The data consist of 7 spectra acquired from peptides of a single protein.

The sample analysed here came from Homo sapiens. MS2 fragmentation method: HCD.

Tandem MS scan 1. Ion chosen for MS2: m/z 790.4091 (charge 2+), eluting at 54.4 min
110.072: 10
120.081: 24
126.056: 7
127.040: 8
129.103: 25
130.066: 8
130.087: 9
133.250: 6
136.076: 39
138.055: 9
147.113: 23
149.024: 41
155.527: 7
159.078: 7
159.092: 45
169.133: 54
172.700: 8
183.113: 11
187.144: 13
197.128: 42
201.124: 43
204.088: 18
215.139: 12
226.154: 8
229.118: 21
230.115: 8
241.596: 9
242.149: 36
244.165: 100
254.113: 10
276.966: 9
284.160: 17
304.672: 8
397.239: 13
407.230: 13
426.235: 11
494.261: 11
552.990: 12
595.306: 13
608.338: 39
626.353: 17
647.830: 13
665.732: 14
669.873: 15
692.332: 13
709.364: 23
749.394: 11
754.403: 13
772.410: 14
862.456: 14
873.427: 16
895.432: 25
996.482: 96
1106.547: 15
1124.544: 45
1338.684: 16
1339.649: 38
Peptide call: LQTLQTWNTSYPK 0.99
Annotated peaks: y1-H2O at 129.10, y1-NH3 at 130.09, imm(Y) at 136.08, y1 at 147.11, imm(W) at 159.09, int TL-CO at 187.14, int TL-H2O at 197.13, int TL at 215.14, y2-H2O at 226.15, int QT at 230.12, b2 at 242.15, y2 at 244.17, y3 at 407.23, y4 at 494.26, y5 at 595.31, y6-NH3 at 692.33, y6 at 709.36, y7 at 895.43, y8 at 996.48, y9 at 1124.54, y11 at 1338.68

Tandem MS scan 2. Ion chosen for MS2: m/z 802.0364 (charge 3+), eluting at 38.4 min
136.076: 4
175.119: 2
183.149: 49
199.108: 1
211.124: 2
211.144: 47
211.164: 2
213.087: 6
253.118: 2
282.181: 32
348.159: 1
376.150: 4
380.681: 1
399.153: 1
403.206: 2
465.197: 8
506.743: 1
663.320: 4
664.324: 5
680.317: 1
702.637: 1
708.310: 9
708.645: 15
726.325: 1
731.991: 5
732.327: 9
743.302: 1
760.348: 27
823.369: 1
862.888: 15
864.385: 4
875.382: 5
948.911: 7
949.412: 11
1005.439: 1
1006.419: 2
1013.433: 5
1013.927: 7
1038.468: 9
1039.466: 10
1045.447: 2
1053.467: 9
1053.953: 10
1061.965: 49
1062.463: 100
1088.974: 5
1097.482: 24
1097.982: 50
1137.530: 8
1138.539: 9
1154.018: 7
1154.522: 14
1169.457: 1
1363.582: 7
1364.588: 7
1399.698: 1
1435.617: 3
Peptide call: PLAPEGDNRVWYMDGYHNNR 0.99
Annotated peaks: imm(Y) at 136.08, y1 at 175.12, a2 at 183.15, b2 at 211.14, b3 at 282.18, y6++ at 380.68, int PEGD at 399.15, y3 at 403.21, b7 at 680.32, y17+++ at 708.31, y17+++ iso1 at 708.65, y18+++ at 731.99, y18+++ iso1 at 732.33, y6 at 760.35, y13++ at 862.89, y7 at 875.38, y15++ at 948.91, y15++ iso1 at 949.41, y8 at 1006.42, y16++ at 1013.43, y16++ iso1 at 1013.93, y17++ at 1061.97, y17++ iso1 at 1062.46, y18-NH3++ at 1088.97, y18++ at 1097.48, y18++ iso1 at 1097.98, y19++ at 1154.02, y19++ iso1 at 1154.52

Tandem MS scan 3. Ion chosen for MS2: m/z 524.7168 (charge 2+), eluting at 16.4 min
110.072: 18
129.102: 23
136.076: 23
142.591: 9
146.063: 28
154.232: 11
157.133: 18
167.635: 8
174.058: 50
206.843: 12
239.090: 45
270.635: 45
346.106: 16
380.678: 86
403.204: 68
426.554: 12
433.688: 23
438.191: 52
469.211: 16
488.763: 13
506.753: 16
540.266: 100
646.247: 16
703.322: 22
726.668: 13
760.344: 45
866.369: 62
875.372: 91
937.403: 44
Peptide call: (ac)-MDGYHNNR 0.99
Annotated peaks: imm(H) at 110.07, imm(Y) at 136.08, a1 at 146.06, b1 at 174.06, y4++ at 270.64, b3 at 346.11, y6++ at 380.68, y3 at 403.20, y7++ at 438.19, y4 at 540.27, y5 at 703.32, y6 at 760.34, y7 at 875.37

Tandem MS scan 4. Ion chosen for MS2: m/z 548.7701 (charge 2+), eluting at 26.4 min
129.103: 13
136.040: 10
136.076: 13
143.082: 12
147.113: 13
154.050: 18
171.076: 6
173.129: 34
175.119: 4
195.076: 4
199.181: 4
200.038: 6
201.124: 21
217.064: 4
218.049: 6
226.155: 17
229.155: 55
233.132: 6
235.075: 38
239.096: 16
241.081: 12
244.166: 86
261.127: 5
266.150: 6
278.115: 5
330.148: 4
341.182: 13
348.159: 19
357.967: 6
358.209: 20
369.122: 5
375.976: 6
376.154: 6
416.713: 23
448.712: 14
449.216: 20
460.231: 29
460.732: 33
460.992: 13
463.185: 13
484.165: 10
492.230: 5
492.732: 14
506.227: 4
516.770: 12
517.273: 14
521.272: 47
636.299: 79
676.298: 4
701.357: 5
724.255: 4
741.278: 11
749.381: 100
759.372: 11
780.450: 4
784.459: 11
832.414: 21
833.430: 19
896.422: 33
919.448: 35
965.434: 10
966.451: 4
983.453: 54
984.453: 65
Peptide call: ISM(ox)LDYNPK 0.99
Annotated peaks: y1-H2O at 129.10, imm(Y) at 136.08, y1 at 147.11, a2 at 173.13, b2 at 201.12, int SM(ox)-H2O at 217.06, y2-H2O at 226.16, int M(ox)L-CO at 233.13, int SM(ox) at 235.08, y2 at 244.17, int M(ox)L at 261.13, int YN at 278.12, b3-H2O at 330.15, y3-NH3 at 341.18, b3 at 348.16, y3 at 358.21, int M(ox)LD at 376.15, y7-CH4SO++ at 416.71, y7++ at 448.71, y8-CH4SO++ at 460.23, y8-CH4SO++ iso1 at 460.73, int SM(ox)LD at 463.19, y8++ at 492.23, int LDYN at 506.23, parent-CH4SO++ at 516.77, parent-CH4SO++ iso1 at 517.27, y4 at 521.27, y5 at 636.30, y6 at 749.38, y7 at 896.42, y8-CH4SO at 919.45, y8-H2O at 965.43, y8 at 983.45, y8 iso1 at 984.45

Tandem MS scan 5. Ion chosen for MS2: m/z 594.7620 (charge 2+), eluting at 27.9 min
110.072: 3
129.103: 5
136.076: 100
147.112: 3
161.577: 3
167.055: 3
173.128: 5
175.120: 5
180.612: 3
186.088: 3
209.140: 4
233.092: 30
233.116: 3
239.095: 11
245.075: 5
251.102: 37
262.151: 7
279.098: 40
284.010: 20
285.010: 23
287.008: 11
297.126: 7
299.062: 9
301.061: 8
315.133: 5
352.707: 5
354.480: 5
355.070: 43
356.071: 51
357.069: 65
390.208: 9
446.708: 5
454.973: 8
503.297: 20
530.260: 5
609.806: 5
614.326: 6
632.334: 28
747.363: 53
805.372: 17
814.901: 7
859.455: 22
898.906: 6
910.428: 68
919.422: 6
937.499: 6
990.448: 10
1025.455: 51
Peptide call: YDYDELQSR 0.99
Annotated peaks: imm(Y) at 136.08, y1 at 175.12, int DE at 245.08, a2 at 251.10, y2 at 262.15, b2 at 279.10, y3 at 390.21, y7-H2O++ at 446.71, y4 at 503.30, y5-H2O at 614.33, y5 at 632.33, y6 at 747.36, y7 at 910.43, y8 at 1025.46

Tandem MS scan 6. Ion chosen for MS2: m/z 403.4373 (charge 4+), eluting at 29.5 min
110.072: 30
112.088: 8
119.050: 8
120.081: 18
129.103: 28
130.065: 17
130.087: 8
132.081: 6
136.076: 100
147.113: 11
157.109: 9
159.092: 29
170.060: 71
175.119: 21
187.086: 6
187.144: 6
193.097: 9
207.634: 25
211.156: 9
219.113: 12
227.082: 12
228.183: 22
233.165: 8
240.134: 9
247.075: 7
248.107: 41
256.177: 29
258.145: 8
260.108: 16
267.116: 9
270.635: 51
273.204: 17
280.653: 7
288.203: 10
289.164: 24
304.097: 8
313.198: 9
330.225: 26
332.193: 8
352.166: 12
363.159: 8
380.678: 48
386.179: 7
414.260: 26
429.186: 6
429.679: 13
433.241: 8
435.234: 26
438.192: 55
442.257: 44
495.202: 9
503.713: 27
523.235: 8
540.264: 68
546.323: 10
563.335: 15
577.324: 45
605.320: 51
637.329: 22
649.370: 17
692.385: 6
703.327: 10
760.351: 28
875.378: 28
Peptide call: RVWYMDGYHNNR 0.99
Annotated peaks: imm(H) at 110.07, imm(R-NH3) at 112.09, b2-NH3++ at 120.08, imm(Y) at 136.08, y1-H2O at 157.11, imm(W) at 159.09, y1 at 175.12, a2 at 228.18, int MD at 247.08, b2 at 256.18, y4++ at 270.64, y2 at 289.16, int MDG at 304.10, y5++ at 352.17, y6++ at 380.68, y3-NH3 at 386.18, a3 at 414.26, y7-H2O++ at 429.19, y7-NH3++ at 429.68, y7++ at 438.19, b3 at 442.26, y8-NH3++ at 495.20, y8++ at 503.71, y4-NH3 at 523.24, y4 at 540.26, a4 at 577.32, b4 at 605.32, y5 at 703.33, y6 at 760.35, y7 at 875.38

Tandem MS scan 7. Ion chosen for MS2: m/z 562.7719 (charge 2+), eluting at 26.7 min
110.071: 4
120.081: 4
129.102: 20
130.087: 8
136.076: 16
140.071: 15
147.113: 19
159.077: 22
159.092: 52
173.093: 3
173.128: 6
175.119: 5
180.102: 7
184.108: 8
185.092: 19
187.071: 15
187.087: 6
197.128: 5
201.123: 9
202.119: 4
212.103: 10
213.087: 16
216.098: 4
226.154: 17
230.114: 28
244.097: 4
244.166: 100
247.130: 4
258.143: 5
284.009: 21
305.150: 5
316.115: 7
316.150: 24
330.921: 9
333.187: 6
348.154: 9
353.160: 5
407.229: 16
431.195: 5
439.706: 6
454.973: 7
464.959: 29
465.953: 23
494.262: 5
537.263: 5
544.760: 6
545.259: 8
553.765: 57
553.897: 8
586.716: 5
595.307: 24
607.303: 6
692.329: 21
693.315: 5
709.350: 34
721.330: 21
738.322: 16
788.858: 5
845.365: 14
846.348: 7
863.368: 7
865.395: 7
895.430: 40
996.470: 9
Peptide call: QTWNTSYPK 0.99
Annotated peaks: y1-H2O at 129.10, y1-NH3 at 130.09, imm(Y) at 136.08, y1 at 147.11, imm(W) at 159.09, a2 at 202.12, b2-H2O at 212.10, b2-NH3 at 213.09, int NT at 216.10, y2-H2O at 226.15, b2 at 230.11, y2 at 244.17, int SYP at 348.15, y3 at 407.23, y7-NH3++ at 439.71, y4 at 494.26, parent-H2O++ at 553.77, y5 at 595.31, y6-NH3 at 692.33, y6 at 709.35, b7-H2O at 863.37, y7 at 895.43, y8 at 996.47

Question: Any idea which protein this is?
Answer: Noelin (OLFM1, Q99784).

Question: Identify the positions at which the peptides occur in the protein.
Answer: YDYDELQSR (202-210), PLAPEGDNRVWYMDGYHNNR (253-272), RVWYMDGYHNNR (261-272), MDGYHNNR (265-272), LQTLQTWNTSYPK (387-399), QTWNTSYPK (391-399), ISMLDYNPK (449-457).

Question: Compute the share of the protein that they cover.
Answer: They cover 51 of 485 residues (11%).